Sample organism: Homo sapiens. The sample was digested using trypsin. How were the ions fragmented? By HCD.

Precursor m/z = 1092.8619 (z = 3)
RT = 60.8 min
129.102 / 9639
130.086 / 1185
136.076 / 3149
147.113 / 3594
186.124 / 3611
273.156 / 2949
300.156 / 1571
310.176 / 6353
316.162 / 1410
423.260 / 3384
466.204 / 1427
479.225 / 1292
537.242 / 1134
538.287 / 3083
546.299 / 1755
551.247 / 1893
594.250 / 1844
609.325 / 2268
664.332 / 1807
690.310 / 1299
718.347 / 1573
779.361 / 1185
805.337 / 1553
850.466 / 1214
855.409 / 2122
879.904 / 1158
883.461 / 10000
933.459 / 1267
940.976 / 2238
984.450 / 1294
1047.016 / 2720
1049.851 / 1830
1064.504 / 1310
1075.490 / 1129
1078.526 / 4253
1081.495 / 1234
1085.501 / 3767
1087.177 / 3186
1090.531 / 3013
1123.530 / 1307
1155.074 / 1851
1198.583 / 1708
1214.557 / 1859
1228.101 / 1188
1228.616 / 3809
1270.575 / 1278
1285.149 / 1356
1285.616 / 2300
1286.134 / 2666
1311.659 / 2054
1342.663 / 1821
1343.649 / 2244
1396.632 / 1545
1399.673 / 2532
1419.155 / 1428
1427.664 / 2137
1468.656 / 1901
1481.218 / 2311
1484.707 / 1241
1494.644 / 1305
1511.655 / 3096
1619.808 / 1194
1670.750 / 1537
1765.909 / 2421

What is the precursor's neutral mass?
3275.564 Da, which is the difference m/z − 1.00728 multiplied by 3.

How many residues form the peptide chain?
Residue count: 28.

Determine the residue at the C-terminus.
The residue is lysine (K).

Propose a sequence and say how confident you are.
(carb)-SGKYDLDFKSPDDPSRYISPDQLADLYK
P(correct): 99%
Other contenders: none found

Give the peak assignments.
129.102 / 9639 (y1-H2O+)
130.086 / 1185 (y1-NH3+)
136.076 / 3149 (imm Y)
147.113 / 3594 (y1+)
186.124 / 3611 (internal-GK)
273.156 / 2949 (?)
300.156 / 1571 (internal-LAD)
310.176 / 6353 (y2+)
316.162 / 1410 (b3+)
423.260 / 3384 (y3+)
466.204 / 1427 (?)
479.225 / 1292 (b4+)
537.242 / 1134 (?)
538.287 / 3083 (y4+)
546.299 / 1755 (?)
551.247 / 1893 (?)
594.250 / 1844 (b5+)
609.325 / 2268 (y5+)
664.332 / 1807 (?)
690.310 / 1299 (b6-NH3+)
718.347 / 1573 (?)
779.361 / 1185 (?)
805.337 / 1553 (b7-NH3+)
850.466 / 1214 (y7+)
855.409 / 2122 (?)
879.904 / 1158 (?)
883.461 / 10000 (y15++)
933.459 / 1267 (?)
940.976 / 2238 (y16++)
984.450 / 1294 (?)
1047.016 / 2720 (y18++)
1049.851 / 1830 (?)
1064.504 / 1310 (b18++)
1075.490 / 1129 (?)
1078.526 / 4253 (?)
1081.495 / 1234 (?)
1085.501 / 3767 (?)
1087.177 / 3186 (parent-NH3+++)
1090.531 / 3013 (y19++)
1123.530 / 1307 (?)
1155.074 / 1851 (?)
1198.583 / 1708 (?)
1214.557 / 1859 (?)
1228.101 / 1188 (y21++)
1228.616 / 3809 (?)
1270.575 / 1278 (?)
1285.149 / 1356 (?)
1285.616 / 2300 (y22++)
1286.134 / 2666 (?)
1311.659 / 2054 (?)
1342.663 / 1821 (?)
1343.649 / 2244 (?)
1396.632 / 1545 (b12+)
1399.673 / 2532 (y24++)
1419.155 / 1428 (b25-NH3++)
1427.664 / 2137 (b25++)
1468.656 / 1901 (?)
1481.218 / 2311 (y25++)
1484.707 / 1241 (?)
1494.644 / 1305 (b13-NH3+)
1511.655 / 3096 (b13+)
1619.808 / 1194 (?)
1670.750 / 1537 (?)
1765.909 / 2421 (y15+)

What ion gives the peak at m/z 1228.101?
That's y21++ at m/z 1228.101, in other words the last 21 residues (FKSPDDPSRYISPDQLADLYK), charge 2+.

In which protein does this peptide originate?
Alpha-enolase (ENO1, P06733), residues 254 to 281.

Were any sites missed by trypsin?
No cut occurred after K3, K9 and R16, so the count is 3.

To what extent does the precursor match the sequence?
The theoretical value, m/z 1092.8614, yields a relative error of +0.5 ppm.